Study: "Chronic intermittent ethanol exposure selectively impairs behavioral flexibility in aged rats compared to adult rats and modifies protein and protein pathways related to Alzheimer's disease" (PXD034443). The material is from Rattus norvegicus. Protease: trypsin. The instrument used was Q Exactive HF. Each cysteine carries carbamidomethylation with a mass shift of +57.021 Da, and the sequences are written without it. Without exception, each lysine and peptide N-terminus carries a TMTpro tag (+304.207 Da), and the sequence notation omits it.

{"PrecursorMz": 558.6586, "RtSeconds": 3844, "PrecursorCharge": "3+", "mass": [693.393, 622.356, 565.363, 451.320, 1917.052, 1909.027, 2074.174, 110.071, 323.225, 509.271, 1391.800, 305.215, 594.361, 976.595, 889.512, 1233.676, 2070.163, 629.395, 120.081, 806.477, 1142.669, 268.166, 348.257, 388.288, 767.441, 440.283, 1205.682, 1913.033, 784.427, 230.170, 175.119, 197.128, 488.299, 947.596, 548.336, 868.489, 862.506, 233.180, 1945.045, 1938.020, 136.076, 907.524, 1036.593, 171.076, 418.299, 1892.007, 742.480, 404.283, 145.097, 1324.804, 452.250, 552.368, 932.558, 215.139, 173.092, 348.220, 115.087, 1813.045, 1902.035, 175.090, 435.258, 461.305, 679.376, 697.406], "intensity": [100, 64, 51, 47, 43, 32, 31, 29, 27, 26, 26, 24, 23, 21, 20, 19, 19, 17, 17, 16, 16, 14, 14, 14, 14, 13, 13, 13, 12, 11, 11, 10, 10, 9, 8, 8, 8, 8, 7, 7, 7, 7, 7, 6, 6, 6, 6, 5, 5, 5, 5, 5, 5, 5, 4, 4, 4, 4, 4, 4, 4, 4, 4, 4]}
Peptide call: M(ox)GLALTAMNK (firm, 99%)
PTMs: oxidation on M1
Chemical formula: C60[13C]14H130N14[15N]4O20S2
Intensity explained: 48%
Backbone bonds with an ion: 8 of 9
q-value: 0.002
Taxon: Rattus norvegicus
Ions assigned: 145.10 (int. TA-CO); 173.09 (int. TA); 197.13 (int. LT-H2O); 215.14 (int. LT); 305.22 (cleaved tag); 451.32 (y1); 452.25 (b1); 509.27 (b2); 548.34 (y2-NH3); 565.36 (y2); 594.36 (a3); 622.36 (b3); 629.40 (b4-CH4SO); 679.38 (y3-NH3); 693.39 (b4); 742.48 (b5-CH4SO); 767.44 (y4); 806.48 (b5); 868.49 (y5); 889.51 (b6-H2O); 907.52 (b6); 1205.68 (y9-NH3)